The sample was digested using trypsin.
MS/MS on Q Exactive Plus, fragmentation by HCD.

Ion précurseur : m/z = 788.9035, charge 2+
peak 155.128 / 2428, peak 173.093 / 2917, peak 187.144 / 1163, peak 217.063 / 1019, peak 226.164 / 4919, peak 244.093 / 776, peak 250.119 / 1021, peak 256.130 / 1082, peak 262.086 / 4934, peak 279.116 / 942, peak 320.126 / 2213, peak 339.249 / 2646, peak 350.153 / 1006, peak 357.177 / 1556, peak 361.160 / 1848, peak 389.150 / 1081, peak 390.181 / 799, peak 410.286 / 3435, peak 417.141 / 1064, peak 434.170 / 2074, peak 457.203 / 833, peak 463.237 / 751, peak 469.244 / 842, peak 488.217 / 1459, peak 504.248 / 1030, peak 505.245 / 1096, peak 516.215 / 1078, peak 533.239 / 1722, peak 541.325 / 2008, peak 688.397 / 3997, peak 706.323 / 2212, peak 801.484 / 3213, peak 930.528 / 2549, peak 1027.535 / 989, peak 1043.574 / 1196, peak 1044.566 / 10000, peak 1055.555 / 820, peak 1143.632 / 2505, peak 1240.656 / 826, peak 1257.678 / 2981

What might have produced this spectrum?
TAM[Oxidation]NVNEIFMAIAK[Label:13C(6)15N(2)] (prob. 0.99)

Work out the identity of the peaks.
155.13 y1, 173.09 b2, 226.16 y2, 244.09 NE internal, 256.13 b3-CH4SO, 262.09 M[Oxidation]N internal, 279.12 FM internal, 320.13 b3, 339.25 y3, 350.15 FMA internal, 357.18 NEI internal, 410.29 y4, 417.14 b4-NH3, 434.17 b4, 457.20 NVNE internal, 463.24 IFMA internal, 469.24 b5-CH4SO, 504.25 NEIF internal, 505.25 a5, 516.22 b5-NH3, 533.24 b5, 541.33 y5, 688.40 y6, 801.48 y7, 930.53 y8, 1027.54 y9-NH3, 1044.57 y9, 1143.63 y10, 1240.66 y11-NH3, 1257.68 y11

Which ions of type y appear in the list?
y1, y2, y3, y4, y5, y6, y7, y8, y9, y10 and y11.

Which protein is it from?
Ras-related protein Rab-5C (RAB5C, P51148), residues 167 to 180.

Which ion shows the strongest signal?
Ion: y9. m/z: 1044.566. Corresponds to the last 9 residues (NEIFMAIAK), charge 1+.